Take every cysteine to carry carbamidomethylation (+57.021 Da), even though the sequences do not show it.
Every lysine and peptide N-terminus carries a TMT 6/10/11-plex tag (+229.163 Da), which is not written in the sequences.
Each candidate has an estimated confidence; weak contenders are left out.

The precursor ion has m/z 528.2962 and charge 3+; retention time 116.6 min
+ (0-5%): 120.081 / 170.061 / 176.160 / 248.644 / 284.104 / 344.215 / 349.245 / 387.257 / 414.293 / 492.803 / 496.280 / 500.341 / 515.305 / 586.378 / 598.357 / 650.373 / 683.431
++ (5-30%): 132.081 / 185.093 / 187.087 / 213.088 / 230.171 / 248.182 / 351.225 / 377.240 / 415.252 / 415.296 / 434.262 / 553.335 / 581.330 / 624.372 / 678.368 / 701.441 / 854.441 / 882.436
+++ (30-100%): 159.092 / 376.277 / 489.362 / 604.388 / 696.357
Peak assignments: 376.277 -> y1+; 489.362 -> y2+; 604.388 -> y3+; 701.441 -> y4+; 351.225 -> y4++; 377.240 -> b1+; 434.262 -> b2+; 581.330 -> b3+; 696.357 -> b4+; 882.436 -> b5+; 586.378 -> y3-H2O+; 683.431 -> y4-H2O+; 349.245 -> a1+; 553.335 -> a3+; 854.441 -> a5+; 185.093 -> internal PD-CO; 213.088 -> internal PD; 120.081 -> immonium F; 159.092 -> immonium W; 230.171 -> tag ion
Putative IDs:
- FGFDWPDLK: high
Modified residues: only the fixed ones; Calculated mass: 1581.8597 Da; Precursor error: +4.5 ppm; Bonds covered: 8 of 8; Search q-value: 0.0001; Protein: MazG family protein (Dhaf_0134, B8FZC0); Precursor neutral mass: 1581.867 Da; Residues the ladder does not order: none

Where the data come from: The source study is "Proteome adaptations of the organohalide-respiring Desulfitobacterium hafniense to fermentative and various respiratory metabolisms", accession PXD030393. Sampled organism(s): Desulfitobacterium hafniense DCB-2. Recorded for this sample: strain: DCB-2; material: cells; extract: OFF-Gel peptide fraction; fraction: 01. Protein digestion was performed with trypsin. How were the spectra acquired? On Orbitrap Fusion Lumos, using HCD.